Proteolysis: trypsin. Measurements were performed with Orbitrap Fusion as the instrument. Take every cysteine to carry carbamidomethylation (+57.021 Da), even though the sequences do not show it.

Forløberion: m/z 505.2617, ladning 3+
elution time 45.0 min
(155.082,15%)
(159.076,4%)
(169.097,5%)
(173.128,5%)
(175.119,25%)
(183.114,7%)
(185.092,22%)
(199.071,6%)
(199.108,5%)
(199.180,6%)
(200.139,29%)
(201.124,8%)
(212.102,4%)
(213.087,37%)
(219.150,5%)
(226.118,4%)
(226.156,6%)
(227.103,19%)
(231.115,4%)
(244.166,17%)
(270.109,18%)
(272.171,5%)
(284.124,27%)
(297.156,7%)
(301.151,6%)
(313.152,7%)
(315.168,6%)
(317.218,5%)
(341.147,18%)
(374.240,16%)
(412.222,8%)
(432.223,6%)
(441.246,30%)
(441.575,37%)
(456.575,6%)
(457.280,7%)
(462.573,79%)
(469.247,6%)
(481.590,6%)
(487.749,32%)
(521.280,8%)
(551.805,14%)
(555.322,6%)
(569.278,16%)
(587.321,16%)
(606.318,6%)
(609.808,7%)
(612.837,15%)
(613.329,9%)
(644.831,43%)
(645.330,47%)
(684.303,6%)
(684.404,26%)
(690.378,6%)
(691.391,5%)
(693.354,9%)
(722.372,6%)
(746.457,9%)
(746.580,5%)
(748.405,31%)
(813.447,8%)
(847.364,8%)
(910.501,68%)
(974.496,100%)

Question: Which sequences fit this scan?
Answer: AGPDAKPDAGLM(+15.99)GGIK (prob. 0.99)

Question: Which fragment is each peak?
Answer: 226.118: b3+; 270.109: GPD internal; 284.124: PDA internal; 313.152: a4+; 315.168: DAK internal; 317.218: y3+; 341.147: b4+; 374.240: y4+; 457.280: y5-CH4SO+; 462.573: y14+++; 487.749: y10++; 521.280: y5+; 551.805: y11++; 555.322: y12-CH4SO++; 587.321: y12++; 644.831: y13++; 645.330: y13++ 13C; 691.391: y7+; 693.354: y14++; 813.447: y9-CH4SO+; 910.501: y10-CH4SO+; 974.496: y10+